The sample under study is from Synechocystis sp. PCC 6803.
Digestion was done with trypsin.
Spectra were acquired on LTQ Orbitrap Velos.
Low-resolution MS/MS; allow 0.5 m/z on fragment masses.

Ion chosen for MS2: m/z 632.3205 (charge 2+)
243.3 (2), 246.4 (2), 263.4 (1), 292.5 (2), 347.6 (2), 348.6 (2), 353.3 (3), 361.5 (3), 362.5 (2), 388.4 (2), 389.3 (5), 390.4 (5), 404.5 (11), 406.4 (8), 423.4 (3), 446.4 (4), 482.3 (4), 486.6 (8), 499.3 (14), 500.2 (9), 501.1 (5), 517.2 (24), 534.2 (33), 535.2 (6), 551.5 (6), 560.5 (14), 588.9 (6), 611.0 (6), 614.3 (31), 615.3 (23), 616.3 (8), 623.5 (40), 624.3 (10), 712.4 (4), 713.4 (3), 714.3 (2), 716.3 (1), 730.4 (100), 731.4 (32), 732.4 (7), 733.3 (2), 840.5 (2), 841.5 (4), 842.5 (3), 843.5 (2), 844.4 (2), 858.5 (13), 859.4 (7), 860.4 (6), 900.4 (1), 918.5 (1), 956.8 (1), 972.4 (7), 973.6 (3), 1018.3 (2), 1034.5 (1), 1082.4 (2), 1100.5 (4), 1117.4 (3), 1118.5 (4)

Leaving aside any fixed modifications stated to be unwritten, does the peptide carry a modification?
None.

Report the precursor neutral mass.
Using (m/z − 1.00728) × 2, the mass is 1262.626 Da.

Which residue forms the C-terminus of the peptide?
Lysine, written K.

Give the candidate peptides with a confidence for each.
SGFNQPTQGTVK (99%)

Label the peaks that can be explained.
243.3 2 n/a
246.4 2 n/a
263.4 1 n/a
292.5 2 n/a
347.6 2 n/a
348.6 2 n/a
353.3 3 n/a
361.5 3 n/a
362.5 2 n/a
388.4 2 n/a
389.3 5 b4-NH3
390.4 5 n/a
404.5 11 y4
406.4 8 b4
423.4 3 n/a
446.4 4 n/a
482.3 4 n/a
486.6 8 n/a
499.3 14 n/a
500.2 9 n/a
501.1 5 n/a
517.2 24 b5-NH3
534.2 33 b5
535.2 6 b5 iso1
551.5 6 n/a
560.5 14 y10++
588.9 6 y11++
611.0 6 n/a
614.3 31 b6-NH3
615.3 23 n/a
616.3 8 n/a
623.5 40 precursor-H2O++
624.3 10 n/a
712.4 4 y7-H2O
713.4 3 n/a
714.3 2 n/a
716.3 1 n/a
730.4 100 y7
731.4 32 y7 iso1
732.4 7 n/a
733.3 2 n/a
840.5 2 y8-H2O
841.5 4 y8-NH3
842.5 3 n/a
843.5 2 n/a
844.4 2 n/a
858.5 13 y8
859.4 7 y8 iso1
860.4 6 n/a
900.4 1 b9-NH3
918.5 1 n/a
956.8 1 n/a
972.4 7 y9
973.6 3 y9 iso1
1018.3 2 n/a
1034.5 1 n/a
1082.4 2 n/a
1100.5 4 b11-NH3
1117.4 3 b11
1118.5 4 n/a